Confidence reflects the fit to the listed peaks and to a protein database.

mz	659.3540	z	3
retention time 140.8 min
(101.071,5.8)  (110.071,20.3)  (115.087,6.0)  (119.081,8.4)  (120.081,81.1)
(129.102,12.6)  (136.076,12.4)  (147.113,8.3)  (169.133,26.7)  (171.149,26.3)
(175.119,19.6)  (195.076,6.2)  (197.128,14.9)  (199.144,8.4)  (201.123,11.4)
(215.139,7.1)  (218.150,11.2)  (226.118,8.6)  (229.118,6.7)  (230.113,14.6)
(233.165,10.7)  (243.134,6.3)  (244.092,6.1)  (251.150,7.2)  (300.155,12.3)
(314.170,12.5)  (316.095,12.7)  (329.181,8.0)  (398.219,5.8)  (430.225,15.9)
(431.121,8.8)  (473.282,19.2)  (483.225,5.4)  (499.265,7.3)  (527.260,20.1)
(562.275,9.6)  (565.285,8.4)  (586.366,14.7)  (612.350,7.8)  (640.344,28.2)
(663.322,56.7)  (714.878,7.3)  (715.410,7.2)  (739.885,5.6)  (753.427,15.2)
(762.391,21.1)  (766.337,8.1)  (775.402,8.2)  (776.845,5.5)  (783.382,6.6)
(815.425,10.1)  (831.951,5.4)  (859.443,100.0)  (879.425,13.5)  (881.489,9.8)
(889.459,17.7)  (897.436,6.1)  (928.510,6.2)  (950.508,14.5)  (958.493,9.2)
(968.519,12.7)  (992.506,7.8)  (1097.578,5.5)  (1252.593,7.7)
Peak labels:
147.113: y1
218.150: y2
1252.593: y14
739.885: y16++
775.402: y17++
831.951: y18++
889.459: y19++
199.144: b2
314.170: b3
129.102: y1-H2O
201.123: y2-NH3
171.149: a2
Possible sequences: {"VVDIAIIGAGPGGMATAIEAK + a sodium ion in place of a proton (+21.982 Da) (site open)": 0.40, "anything else": 0.60}

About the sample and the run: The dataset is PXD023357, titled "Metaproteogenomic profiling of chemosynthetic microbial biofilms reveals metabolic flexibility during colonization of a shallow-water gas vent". Experimental condition: organism: microbial mat metagenome (Epsilon- and Gammaproteobacteria); material: filamentous microbial biofilm; setting: shallow-water marine gas vent, about 3 m depth; extract: total protein, Laemmli buffer and urea, in-gel trypsin digest; method: label-free nanoLC-MS/MS, C18, Q Exactive HF, data-dependent acquisition. Proteins were cut into peptides with trypsin.